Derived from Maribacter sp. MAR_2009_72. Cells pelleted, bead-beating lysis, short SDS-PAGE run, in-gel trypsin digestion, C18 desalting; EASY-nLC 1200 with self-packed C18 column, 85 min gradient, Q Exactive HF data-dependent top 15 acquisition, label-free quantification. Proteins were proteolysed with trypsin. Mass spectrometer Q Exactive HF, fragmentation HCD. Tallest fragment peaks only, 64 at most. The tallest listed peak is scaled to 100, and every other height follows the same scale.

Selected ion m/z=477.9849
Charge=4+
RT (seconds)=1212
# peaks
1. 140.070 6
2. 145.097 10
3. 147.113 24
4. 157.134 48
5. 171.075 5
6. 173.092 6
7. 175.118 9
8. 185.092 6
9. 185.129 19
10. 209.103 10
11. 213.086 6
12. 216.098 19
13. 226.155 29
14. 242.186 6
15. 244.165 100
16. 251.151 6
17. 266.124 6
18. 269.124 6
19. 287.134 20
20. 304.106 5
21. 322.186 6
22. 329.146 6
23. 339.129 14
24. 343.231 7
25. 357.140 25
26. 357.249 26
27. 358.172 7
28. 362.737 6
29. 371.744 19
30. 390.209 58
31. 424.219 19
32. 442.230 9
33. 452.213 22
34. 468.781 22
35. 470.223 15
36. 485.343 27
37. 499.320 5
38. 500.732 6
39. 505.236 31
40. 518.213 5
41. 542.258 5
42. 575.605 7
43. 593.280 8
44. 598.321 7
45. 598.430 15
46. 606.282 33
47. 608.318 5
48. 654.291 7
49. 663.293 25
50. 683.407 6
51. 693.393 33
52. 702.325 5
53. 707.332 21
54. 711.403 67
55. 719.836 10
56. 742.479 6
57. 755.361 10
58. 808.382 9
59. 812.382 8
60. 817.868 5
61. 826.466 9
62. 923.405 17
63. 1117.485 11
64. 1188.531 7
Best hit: LATNALHAGHDTTTN(+0.98)GGTR
How sure: 0.99
Other contenders: none in contention
PTMs: deamidation on N15
Calculated monoisotopic mass: 1907.9086 Da
Share of listed intensity explained: 39%
Protein: O-acetylhomoserine sulfhydrylase (SAMN05192540_0407, A0A1H4JKG6)
Protein positions: 6-24
Observed mass: 1907.910 Da
Order not fixed by the main ion series: L1-A2, G9-H10, G16-T18
Peak assignments: 175.118 -> y1, 390.209 -> y4, 505.236 -> y5, 606.282 -> y6, 707.332 -> y7, 808.382 -> y8, 923.405 -> y9, 1117.485 -> y11, 1188.531 -> y12, 663.293 -> y13^2, 719.836 -> y14^2, 755.361 -> y15^2, 812.382 -> y16^2, 575.605 -> y17^3, 185.129 -> b2, 654.291 -> y13-18^2, 593.280 -> b12-17^2, 157.134 -> a2, 216.098 -> GGT internal, 266.124 -> HAG internal, 269.124 -> ATN-18 internal, 287.134 -> ATN internal, 322.186 -> ALH internal, 358.172 -> ATNA internal